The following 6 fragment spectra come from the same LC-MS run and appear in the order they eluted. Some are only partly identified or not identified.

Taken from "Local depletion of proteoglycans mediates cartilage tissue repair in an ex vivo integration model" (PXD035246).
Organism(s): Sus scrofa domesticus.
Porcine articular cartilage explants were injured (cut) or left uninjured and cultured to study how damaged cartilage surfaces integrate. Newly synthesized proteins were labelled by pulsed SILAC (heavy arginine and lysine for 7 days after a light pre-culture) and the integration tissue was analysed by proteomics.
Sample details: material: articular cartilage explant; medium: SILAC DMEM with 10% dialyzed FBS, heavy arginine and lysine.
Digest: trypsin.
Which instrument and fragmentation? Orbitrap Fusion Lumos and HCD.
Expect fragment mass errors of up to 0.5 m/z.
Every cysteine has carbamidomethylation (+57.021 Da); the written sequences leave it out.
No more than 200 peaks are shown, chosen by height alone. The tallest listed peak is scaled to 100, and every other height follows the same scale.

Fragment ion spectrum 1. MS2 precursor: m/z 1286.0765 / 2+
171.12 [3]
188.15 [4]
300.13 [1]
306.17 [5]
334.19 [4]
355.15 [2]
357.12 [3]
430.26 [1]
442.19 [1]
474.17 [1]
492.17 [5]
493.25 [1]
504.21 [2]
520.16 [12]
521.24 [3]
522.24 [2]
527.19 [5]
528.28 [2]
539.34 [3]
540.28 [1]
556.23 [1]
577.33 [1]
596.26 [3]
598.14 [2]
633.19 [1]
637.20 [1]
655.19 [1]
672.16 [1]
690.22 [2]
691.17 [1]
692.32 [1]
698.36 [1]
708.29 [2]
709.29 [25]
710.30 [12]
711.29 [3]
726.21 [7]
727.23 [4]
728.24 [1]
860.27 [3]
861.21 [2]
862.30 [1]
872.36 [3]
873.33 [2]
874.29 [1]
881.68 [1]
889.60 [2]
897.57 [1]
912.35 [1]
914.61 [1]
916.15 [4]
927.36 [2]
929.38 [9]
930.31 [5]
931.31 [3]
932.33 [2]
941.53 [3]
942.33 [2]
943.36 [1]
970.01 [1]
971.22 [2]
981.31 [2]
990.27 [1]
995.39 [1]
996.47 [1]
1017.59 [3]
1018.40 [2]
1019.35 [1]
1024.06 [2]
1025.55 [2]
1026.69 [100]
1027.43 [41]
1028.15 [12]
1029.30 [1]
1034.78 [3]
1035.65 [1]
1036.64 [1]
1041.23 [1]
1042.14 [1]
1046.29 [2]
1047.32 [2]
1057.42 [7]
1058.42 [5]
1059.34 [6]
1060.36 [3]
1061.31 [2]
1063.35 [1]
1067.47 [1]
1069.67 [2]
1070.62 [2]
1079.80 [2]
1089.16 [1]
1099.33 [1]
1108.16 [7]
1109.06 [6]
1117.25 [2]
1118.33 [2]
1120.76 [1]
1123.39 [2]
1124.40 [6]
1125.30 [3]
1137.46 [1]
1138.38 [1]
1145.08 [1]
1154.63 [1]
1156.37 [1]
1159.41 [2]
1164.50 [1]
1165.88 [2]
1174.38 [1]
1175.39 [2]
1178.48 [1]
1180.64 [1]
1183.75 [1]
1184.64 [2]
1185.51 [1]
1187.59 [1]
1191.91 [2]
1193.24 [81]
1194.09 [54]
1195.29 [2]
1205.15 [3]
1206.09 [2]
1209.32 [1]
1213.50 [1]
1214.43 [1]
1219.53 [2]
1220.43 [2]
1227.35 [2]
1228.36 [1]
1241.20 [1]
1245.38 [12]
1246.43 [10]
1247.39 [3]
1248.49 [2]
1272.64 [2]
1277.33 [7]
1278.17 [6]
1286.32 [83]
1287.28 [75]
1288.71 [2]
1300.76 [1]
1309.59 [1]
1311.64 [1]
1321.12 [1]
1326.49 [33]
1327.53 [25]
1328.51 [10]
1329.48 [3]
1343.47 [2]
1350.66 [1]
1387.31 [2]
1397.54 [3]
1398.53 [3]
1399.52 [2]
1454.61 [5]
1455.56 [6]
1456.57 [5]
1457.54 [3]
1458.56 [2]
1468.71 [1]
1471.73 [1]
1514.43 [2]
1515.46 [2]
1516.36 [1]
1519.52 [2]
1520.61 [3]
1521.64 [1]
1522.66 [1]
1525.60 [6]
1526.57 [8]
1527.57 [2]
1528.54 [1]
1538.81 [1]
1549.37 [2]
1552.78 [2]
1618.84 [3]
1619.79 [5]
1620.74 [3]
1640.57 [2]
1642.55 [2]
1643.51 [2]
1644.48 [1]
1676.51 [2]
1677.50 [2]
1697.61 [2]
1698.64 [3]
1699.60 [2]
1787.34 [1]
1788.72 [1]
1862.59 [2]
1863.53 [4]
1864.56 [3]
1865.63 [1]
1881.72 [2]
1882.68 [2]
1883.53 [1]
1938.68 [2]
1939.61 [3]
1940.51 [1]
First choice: GEP(ox)GYP(ox)GPSGDAGAP(ox)GVQGYP(ox)GPP(ox)GPR
Match probability: 65%
Annotated peaks: b4 at 357.12, a5 at 492.17, b5 at 520.16, y5 at 539.34, y5 M+1 at 540.28, y6 at 596.26, y7 at 709.29, y7 M+1 at 710.30, y8 at 872.36, y9 at 929.38, y9 M+1 at 930.31, b10 at 931.31, b10 M+1 at 932.33, y20^2 at 941.53, y22^2 at 1026.69, b11-H2O at 1028.15, b11-H2O M+1 at 1029.30, b11 at 1046.29, b11 M+1 at 1047.32, y10 at 1057.42, y10 M+1 at 1058.42, b12 at 1117.25, y25^2 at 1193.24, b14-H2O at 1227.35, b14-H2O M+1 at 1228.36, b14 at 1245.38, b14 M+1 at 1246.43, y13 at 1326.49, y13 M+1 at 1327.53, y15 at 1454.61, y15 M+1 at 1455.56, b17 at 1514.43, b17 M+1 at 1515.46, y16 at 1525.60, b18 at 1642.55, b18 M+1 at 1643.51, b20 at 1862.59

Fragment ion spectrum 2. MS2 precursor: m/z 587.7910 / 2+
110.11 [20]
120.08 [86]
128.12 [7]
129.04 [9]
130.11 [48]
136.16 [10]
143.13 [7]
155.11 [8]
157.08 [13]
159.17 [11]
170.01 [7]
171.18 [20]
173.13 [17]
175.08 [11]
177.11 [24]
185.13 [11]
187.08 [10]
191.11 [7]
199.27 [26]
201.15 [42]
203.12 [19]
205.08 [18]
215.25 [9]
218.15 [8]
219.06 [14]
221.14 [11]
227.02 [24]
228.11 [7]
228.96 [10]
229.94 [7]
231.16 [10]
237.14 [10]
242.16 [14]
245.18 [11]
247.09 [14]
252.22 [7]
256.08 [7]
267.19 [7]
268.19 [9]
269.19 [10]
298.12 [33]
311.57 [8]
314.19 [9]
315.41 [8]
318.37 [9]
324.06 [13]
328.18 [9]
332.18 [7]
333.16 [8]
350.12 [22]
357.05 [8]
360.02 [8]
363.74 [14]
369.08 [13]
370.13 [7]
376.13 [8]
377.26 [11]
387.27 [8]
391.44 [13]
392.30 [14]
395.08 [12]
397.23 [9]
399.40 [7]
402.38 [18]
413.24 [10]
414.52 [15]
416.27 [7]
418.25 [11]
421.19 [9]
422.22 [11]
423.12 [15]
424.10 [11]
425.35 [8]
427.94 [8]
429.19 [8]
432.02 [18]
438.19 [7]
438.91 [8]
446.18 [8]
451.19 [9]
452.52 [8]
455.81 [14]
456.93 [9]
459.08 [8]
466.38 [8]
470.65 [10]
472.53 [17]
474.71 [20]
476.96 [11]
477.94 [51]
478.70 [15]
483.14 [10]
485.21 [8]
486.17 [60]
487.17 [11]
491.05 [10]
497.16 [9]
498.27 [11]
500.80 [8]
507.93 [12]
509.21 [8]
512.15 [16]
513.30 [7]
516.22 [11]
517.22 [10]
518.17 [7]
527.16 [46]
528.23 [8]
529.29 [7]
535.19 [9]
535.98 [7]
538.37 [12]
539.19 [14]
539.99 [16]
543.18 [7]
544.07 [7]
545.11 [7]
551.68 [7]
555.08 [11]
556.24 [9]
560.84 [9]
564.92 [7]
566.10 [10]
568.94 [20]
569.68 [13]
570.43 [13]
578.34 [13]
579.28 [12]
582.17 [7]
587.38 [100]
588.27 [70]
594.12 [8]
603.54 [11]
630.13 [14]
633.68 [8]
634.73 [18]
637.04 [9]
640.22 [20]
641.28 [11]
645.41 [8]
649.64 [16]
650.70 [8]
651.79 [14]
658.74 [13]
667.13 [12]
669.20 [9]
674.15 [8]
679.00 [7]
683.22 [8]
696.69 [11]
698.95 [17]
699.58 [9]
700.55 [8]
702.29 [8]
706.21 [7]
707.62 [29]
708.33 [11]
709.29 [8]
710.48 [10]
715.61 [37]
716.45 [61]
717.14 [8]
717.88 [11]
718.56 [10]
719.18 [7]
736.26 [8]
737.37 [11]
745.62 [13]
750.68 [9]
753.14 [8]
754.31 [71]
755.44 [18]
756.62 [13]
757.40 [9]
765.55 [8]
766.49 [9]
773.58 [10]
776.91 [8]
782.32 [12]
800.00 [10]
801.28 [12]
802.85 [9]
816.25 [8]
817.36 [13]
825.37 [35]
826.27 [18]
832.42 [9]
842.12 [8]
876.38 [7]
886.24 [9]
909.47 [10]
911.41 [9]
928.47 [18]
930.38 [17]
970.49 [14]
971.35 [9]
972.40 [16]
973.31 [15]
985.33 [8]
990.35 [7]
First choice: SDFANLNDLR(+10)
Match probability: 99%
Explained intensity: 15%
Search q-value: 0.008
Annotated peaks: Imm-F at 120.08, y1 at 185.13, y2 at 298.12, b3 at 350.12, y3 or y7^2 at 413.24, b4 at 421.19, y4 at 527.16, y4 M+1 at 528.23, y5 at 640.22, y5 M+1 at 641.28, y6 at 754.31, y6 M+1 at 755.44, y7 at 825.37, y7 M+1 at 826.27, y8 or b9-H2O at 972.40, b9 at 990.35

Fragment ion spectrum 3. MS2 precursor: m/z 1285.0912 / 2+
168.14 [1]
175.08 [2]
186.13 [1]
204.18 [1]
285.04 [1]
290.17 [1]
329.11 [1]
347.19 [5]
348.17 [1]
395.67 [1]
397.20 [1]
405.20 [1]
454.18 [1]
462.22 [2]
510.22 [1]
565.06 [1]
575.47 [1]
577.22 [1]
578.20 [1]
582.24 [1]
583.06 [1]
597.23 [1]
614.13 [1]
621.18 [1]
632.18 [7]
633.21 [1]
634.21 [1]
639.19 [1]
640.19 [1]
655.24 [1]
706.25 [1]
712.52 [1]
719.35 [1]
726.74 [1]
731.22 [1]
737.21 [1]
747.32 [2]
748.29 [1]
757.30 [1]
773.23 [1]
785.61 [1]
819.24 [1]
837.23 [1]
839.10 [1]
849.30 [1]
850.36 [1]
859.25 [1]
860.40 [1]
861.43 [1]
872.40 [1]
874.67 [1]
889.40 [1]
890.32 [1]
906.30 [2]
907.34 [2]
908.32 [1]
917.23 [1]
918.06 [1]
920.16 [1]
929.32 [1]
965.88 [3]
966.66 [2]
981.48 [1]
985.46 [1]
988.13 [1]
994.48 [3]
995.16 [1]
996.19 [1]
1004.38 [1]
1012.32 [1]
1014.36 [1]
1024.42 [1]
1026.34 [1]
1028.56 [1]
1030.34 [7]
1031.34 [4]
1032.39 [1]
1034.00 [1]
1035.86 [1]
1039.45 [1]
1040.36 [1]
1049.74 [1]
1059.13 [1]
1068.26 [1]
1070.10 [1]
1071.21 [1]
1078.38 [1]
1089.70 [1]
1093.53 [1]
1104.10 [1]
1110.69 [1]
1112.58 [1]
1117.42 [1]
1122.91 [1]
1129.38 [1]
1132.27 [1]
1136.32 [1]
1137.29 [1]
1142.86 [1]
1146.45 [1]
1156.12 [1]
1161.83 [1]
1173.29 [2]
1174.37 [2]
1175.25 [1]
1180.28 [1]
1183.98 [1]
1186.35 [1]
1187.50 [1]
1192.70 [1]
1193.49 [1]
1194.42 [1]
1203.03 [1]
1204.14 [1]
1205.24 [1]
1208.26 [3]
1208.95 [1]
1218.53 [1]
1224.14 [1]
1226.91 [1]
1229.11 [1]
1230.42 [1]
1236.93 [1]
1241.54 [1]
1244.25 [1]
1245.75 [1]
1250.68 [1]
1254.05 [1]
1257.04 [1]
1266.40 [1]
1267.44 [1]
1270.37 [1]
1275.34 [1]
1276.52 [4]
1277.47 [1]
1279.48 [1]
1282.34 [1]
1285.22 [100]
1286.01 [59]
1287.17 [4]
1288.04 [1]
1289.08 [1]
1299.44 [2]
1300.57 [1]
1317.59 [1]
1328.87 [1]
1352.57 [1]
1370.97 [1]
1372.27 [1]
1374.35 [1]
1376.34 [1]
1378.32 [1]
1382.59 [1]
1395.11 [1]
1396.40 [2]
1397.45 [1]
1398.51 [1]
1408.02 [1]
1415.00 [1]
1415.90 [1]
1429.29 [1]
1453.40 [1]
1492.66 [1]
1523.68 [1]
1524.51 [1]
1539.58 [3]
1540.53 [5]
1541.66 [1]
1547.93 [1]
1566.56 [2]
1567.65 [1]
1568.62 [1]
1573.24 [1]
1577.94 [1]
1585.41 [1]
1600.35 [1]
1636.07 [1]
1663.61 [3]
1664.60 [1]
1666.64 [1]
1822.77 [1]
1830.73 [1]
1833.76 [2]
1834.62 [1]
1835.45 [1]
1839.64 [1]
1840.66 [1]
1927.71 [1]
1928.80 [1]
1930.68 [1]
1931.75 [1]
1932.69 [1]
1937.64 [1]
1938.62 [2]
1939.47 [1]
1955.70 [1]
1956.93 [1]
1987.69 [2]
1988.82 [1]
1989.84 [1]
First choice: GPP(ox)GEQGPP(ox)GPP(ox)GPP(ox)GVP(ox)GIDGIDGDR
Match probability: 70%
Annotated peaks: y1 at 175.08, y2 at 290.17, y3-H2O at 329.11, y3 at 347.19, b5 at 454.18, y4 at 462.22, b6-NH3 at 565.06, b6 at 582.24, y6-H2O at 614.13, b7-H2O at 621.18, y6 at 632.18, y6 M+1 at 633.21, b7 at 639.19, b7 M+1 at 640.19, y7 at 747.32, y7 M+1 at 748.29, b9 at 849.30, y8 at 860.40, b10-NH3 at 889.40, b10 at 906.30, y9 at 917.23, y20^2 at 965.88, y21^2 at 994.48, y10-H2O at 1012.32, y10 at 1030.34, y10 M+1 at 1031.34, y23^2 at 1122.91, y11 at 1129.38, b13 at 1173.29, b13 M+1 at 1174.37, y12 at 1186.35, y12 M+1 at 1187.50, y25^2 at 1208.26, b14 at 1270.37, y13 at 1299.44, y13 M+1 at 1300.57, y14 at 1396.40, y14 M+1 at 1397.45, b17 at 1539.58, y16 at 1566.56, y16 M+1 at 1567.65, y17 at 1663.61, y17 M+1 at 1664.60, b20 at 1822.77, y19 at 1833.76, y19 M+1 at 1834.62, y20 at 1930.68, y20 M+1 at 1931.75, b21 at 1937.64, y21 at 1987.69, y21 M+1 at 1988.82

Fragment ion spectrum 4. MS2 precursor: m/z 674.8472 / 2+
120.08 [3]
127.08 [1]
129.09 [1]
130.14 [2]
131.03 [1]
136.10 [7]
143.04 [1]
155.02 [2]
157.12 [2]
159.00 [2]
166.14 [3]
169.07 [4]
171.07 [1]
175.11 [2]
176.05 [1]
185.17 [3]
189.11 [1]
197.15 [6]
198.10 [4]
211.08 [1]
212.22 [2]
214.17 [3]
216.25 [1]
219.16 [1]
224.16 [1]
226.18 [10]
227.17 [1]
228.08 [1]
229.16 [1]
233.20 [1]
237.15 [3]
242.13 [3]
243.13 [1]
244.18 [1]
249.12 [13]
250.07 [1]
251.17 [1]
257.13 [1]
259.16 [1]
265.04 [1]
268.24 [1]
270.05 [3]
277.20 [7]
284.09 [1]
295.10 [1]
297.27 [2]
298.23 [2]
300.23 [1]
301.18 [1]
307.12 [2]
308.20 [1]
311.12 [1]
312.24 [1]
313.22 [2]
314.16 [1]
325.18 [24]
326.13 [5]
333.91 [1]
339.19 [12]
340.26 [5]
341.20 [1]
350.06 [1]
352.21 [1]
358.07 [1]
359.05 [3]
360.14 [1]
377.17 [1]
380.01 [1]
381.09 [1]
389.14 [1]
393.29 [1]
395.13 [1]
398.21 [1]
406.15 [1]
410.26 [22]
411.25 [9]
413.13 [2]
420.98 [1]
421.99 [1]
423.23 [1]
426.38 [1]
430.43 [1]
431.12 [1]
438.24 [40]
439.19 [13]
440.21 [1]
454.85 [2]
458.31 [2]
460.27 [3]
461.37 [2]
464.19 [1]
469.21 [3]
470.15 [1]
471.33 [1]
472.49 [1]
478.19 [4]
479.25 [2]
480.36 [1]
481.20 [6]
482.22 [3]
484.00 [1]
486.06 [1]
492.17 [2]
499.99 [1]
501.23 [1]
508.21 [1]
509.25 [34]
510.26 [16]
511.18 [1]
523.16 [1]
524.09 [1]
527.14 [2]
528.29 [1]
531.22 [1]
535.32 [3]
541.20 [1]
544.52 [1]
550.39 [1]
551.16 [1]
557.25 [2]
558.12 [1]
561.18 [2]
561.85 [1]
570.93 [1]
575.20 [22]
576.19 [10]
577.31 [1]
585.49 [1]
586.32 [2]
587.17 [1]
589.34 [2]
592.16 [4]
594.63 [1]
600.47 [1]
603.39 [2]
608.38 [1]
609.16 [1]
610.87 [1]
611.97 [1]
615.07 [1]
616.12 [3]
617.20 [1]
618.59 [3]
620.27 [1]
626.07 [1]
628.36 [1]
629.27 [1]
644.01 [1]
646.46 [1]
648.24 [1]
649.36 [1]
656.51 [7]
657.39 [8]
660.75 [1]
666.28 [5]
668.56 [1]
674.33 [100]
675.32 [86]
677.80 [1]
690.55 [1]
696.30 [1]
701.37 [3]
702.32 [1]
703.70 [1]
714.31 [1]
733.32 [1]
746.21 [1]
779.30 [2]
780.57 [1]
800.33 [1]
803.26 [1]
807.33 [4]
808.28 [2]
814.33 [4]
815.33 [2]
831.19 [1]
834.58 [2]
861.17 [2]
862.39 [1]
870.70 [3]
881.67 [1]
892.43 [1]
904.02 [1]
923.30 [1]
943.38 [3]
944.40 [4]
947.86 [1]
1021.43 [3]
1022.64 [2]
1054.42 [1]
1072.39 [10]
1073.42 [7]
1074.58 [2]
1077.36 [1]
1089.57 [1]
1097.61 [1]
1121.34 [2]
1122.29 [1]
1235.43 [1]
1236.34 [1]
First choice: LYEEIDQVFGK(+8)
Match probability: 90%
Explained intensity: 10%
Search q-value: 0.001
Annotated peaks: Imm-F at 120.08, Imm-Y at 136.10, y2 at 212.22, a2 at 249.12, b2-H2O at 259.16, b2 at 277.20, b3 at 406.15, y4 at 458.31, b4 at 535.32, y5 at 586.32, b5 at 648.24, y6 at 701.37, y6 M+1 at 702.32, y7 at 814.33, y7 M+1 at 815.33, y8 at 943.38, y9 at 1072.39, y9 M+1 at 1073.42

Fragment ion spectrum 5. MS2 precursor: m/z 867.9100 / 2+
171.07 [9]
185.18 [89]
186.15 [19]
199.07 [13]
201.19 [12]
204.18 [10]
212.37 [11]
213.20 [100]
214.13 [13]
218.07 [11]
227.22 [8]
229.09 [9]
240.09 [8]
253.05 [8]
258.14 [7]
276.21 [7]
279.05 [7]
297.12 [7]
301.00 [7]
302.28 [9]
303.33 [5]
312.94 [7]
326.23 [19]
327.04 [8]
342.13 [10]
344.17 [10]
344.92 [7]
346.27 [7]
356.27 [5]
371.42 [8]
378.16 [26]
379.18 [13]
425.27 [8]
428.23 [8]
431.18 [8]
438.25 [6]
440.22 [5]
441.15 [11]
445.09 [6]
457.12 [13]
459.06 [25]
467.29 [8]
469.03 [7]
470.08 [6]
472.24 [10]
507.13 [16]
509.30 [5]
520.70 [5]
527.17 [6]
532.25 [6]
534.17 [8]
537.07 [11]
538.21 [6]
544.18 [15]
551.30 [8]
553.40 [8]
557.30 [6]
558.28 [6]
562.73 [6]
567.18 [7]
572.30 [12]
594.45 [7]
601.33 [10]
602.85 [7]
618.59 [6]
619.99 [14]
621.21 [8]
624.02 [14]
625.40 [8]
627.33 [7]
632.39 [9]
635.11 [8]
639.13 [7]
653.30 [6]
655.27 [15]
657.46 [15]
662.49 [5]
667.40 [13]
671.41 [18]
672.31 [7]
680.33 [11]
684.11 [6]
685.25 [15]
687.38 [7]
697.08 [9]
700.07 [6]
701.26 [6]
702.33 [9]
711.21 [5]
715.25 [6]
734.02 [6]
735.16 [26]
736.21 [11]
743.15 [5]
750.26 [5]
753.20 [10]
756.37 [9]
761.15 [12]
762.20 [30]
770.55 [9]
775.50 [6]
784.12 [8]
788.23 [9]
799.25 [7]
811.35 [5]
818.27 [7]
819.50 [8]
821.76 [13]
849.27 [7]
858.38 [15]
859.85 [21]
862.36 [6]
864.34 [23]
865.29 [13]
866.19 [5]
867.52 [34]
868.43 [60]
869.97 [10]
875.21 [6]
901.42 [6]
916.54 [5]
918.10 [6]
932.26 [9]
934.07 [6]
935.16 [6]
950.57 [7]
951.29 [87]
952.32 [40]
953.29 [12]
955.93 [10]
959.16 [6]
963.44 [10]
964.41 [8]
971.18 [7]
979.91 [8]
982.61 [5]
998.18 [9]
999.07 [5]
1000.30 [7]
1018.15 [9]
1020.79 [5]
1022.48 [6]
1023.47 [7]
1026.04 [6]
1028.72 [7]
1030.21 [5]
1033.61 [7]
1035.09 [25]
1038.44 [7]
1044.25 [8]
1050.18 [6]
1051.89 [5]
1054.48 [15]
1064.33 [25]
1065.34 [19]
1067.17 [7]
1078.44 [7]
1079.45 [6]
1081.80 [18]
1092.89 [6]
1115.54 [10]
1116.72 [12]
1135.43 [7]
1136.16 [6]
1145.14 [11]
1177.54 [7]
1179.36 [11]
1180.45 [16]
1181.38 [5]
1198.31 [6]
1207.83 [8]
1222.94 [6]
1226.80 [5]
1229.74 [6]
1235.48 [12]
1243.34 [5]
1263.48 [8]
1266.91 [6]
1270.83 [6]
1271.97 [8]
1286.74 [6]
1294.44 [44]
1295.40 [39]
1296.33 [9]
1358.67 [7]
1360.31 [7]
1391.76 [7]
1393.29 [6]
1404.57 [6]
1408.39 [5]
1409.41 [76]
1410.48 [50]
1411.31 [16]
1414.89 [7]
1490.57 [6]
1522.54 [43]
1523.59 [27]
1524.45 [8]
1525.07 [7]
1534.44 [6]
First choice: VLLDDDLSQ(deam)DIECAK
Match probability: 98%
Explained intensity: 36%
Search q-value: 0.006
Annotated peaks: a2 at 185.18, b2 at 213.20, y2 at 218.07, b3 at 326.23, y3 at 378.16, b4 at 441.15, y4 at 507.13, b6-H2O at 653.30, b6 at 671.41, b6 M+1 at 672.31, y6 at 735.16, y6 M+1 at 736.21, y7 at 864.34, y7 M+1 at 865.29, y8 at 951.29, y8 M+1 at 952.32, b9 at 1000.30, y9 at 1064.33, y9 M+1 at 1065.34, b10 at 1115.54, y10 at 1179.36, y11 at 1294.44, y11 M+1 at 1295.40, y12 at 1409.41, y12 M+1 at 1410.48, y13 at 1522.54, y13 M+1 at 1523.59

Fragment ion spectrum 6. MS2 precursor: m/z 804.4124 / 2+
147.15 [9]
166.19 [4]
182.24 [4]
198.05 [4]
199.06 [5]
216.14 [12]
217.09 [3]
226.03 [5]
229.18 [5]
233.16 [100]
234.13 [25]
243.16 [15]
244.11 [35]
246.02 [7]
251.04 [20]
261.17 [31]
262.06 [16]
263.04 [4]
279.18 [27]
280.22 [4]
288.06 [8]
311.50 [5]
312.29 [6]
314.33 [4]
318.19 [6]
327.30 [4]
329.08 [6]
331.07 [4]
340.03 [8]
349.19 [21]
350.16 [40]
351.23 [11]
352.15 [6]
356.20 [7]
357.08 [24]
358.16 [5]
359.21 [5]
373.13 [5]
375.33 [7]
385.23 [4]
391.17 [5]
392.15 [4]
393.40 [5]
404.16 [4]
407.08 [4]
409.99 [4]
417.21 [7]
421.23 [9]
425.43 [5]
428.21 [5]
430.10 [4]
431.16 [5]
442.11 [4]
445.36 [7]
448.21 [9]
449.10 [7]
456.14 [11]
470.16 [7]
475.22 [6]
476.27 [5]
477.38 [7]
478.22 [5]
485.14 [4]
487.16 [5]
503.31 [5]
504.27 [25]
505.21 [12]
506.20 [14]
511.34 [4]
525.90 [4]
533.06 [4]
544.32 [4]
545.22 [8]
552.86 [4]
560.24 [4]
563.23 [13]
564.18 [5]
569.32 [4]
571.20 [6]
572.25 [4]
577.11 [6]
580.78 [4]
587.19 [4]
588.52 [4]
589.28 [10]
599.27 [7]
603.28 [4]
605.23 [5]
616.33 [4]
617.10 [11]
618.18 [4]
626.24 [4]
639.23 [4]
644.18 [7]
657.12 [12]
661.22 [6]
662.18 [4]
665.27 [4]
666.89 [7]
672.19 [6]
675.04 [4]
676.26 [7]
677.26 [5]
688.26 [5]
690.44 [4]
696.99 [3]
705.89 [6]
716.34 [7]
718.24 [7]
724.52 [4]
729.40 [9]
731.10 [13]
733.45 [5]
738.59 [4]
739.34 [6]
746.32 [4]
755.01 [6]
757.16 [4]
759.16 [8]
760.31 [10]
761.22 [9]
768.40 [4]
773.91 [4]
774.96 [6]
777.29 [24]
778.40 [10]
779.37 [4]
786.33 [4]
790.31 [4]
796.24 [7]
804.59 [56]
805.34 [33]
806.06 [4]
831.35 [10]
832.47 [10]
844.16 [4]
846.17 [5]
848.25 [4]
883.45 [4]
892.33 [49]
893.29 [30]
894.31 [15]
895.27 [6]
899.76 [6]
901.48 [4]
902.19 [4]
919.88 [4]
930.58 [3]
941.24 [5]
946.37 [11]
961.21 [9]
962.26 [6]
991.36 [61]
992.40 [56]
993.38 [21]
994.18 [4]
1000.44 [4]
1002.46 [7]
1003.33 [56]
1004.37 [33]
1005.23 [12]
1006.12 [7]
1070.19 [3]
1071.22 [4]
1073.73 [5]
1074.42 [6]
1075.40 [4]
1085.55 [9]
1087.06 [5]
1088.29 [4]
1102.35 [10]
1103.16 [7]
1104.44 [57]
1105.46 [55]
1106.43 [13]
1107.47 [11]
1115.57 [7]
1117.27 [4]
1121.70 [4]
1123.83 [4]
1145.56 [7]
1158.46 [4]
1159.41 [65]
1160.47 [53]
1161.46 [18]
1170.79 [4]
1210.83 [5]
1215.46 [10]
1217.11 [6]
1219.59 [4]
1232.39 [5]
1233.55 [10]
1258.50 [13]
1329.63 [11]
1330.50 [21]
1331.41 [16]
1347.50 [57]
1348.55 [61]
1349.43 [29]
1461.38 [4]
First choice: FINQ(deam)IVDTLDVSDK
Match probability: 95%
Explained intensity: 31%
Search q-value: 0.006
Annotated peaks: y1 at 147.15, a2 at 233.16, b2-H2O at 243.16, b2 at 261.17, y2 at 262.06, y3-H2O at 331.07, y3 at 349.19, b3-H2O at 357.08, y4-H2O at 430.10, y4-NH3 at 431.16, y4 at 448.21, b4-NH3 at 487.16, b4 at 504.27, y5-H2O at 545.22, y5 at 563.23, y5 M+1 at 564.18, a5 at 589.28, b5-H2O at 599.27, b5 or y11^2 at 617.10, y6 at 676.26, a6 at 688.26, b6 at 716.34, y7-NH3 at 760.31, y7 at 777.29, y7 M+1 at 778.40, b7 at 831.35, y8 at 892.33, y8 M+1 at 893.29, y9 at 991.36, y10 at 1104.44, y11 at 1233.55, b12-NH3 or y12-H2O at 1329.63, y12-NH3 at 1330.50, y12-NH3 M+1 at 1331.41, y12 at 1347.50